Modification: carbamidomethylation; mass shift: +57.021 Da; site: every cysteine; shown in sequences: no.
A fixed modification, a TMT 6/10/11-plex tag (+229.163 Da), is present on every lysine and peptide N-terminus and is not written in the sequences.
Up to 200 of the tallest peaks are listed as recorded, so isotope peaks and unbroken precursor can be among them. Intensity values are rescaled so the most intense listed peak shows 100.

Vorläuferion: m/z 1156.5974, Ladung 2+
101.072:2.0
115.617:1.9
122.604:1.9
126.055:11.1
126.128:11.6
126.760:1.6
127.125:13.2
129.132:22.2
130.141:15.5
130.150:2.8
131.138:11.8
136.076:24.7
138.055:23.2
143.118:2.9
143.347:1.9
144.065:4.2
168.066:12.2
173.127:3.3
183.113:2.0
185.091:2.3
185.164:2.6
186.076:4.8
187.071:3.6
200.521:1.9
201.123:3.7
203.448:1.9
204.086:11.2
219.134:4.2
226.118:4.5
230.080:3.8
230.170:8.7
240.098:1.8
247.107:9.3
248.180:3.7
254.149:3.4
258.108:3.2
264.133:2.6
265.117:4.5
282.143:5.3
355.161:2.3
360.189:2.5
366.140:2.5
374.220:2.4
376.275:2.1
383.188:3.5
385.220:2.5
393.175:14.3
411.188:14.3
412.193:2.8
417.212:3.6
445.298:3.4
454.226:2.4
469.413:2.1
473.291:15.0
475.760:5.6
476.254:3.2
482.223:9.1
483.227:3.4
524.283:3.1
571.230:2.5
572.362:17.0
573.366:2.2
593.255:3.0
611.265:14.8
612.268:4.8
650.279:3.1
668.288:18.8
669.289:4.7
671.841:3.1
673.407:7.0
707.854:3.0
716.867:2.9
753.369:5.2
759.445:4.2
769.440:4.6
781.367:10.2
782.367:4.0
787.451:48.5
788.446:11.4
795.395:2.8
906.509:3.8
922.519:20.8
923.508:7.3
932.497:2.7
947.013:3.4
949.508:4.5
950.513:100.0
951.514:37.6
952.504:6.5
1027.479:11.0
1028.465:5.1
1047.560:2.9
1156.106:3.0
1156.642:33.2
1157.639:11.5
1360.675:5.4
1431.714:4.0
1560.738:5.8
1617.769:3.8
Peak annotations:
  219.134 y2
  952.504 y9
  374.220 b2
  473.291 b3
  572.362 b4
  673.407 b5
  787.451 b6
  950.513 b7
  1047.560 b8
  1360.675 b11
  1431.714 b12
  1617.769 b14
  201.123 y2-H2O
  769.440 b6-H2O
  932.497 b7-H2O
  445.298 a3
  922.519 a7
  185.091 internal PS
  187.071 internal EG
  240.098 internal AEG-H2O
  247.107 internal YT-H2O
  258.108 internal AEG
  264.133 internal PPS-H2O
  265.117 internal YT
  282.143 internal PPS
  411.188 internal PPSE
  482.223 internal PPSEA
  611.265 internal PPSEAE
  136.076 imm(Y)
  230.170 cleaved tag
  126.128 tag reporter
  127.125 tag reporter
  129.132 tag reporter
  130.141 tag reporter
  131.138 tag reporter
  412.193 internal PPSE iso1
  483.227 internal PPSEA iso1
  573.366 b4 iso1
  612.268 internal PPSEAE iso1
  951.514 b7 iso1
Match: SGVVTNYPPSEAEGLYTVIS
Chance of being right: 0.99
PTMs: only the fixed ones | Elemental formula: C101[13C]4H163N22[15N]O35 | Error: +0.7 ppm | Intensity explained: 60% | Backbone bonds with an ion: 11 of 19 | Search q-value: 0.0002 | Observed mass: 2311.180 Da

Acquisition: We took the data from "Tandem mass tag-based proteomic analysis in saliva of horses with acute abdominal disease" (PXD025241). Sample: Equus caballus. Sample conditions: material: saliva; mixed conditions: acute abdominal disease and healthy horses with pooled internal standard. The digest was prepared with trypsin. Instrument: Q Exactive Plus.